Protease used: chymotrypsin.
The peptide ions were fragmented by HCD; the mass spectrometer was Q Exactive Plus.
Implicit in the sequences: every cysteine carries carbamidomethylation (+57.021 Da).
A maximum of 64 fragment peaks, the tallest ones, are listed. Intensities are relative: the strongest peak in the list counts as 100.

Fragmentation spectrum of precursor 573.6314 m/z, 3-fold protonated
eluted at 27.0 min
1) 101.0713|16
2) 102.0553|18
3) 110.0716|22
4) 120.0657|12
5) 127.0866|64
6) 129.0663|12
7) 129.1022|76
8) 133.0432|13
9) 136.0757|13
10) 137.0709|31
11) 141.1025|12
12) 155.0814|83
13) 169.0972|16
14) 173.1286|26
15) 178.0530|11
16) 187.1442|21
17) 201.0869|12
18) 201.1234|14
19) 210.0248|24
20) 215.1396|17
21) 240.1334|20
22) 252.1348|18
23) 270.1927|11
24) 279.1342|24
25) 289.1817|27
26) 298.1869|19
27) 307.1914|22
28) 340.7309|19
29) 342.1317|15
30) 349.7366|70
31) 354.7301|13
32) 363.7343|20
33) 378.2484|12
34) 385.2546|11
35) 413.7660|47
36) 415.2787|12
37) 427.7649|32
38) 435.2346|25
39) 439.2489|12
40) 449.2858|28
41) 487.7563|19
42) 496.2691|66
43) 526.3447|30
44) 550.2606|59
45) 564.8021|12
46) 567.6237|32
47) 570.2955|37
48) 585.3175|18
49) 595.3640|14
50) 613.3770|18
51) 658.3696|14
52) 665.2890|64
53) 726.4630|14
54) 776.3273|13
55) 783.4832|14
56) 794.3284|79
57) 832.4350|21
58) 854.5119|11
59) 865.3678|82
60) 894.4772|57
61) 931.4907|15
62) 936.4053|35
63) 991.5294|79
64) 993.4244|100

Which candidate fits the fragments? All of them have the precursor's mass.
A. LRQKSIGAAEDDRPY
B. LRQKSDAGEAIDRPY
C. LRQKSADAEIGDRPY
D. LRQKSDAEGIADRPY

LRQKSIGAAEDDRPY, choice A. For the b and y ions, the match counts are 18 for A, 8 for B, 8 for C and 8 for D.

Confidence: secure, 99%
Peak identities:
| m/z | ion |
|---|---|
| 101.0713 | Imm-Q |
| 102.0553 | Imm-E |
| 127.0866 | b2-NH3++ |
| 129.0663 | int. GA |
| 136.0757 | Imm-Y |
| 173.1286 | int. SI-CO |
| 201.0869 | int. AE |
| 201.1234 | int. SI |
| 270.1927 | b2 |
| 279.1342 | y2 |
| 298.1869 | b5-H2O++ |
| 307.1914 | b5++ |
| 354.7301 | b6-H2O++ |
| 363.7343 | b6++ |
| 427.7649 | b8++ |
| 435.2346 | y3 |
| 526.3447 | b4 |
| 550.2606 | y4 |
| 567.6237 | parent-H2O+++ |
| 585.3175 | b11++ |
| 595.3640 | b5-H2O |
| 613.3770 | b5 |
| 665.2890 | y5 |
| 726.4630 | b6 |
| 776.3273 | y6-H2O |
| 783.4832 | b7 |
| 794.3284 | y6 |
| 854.5119 | b8 |
| 865.3678 | y7 |
| 936.4053 | y8 |
| 993.4244 | y9 |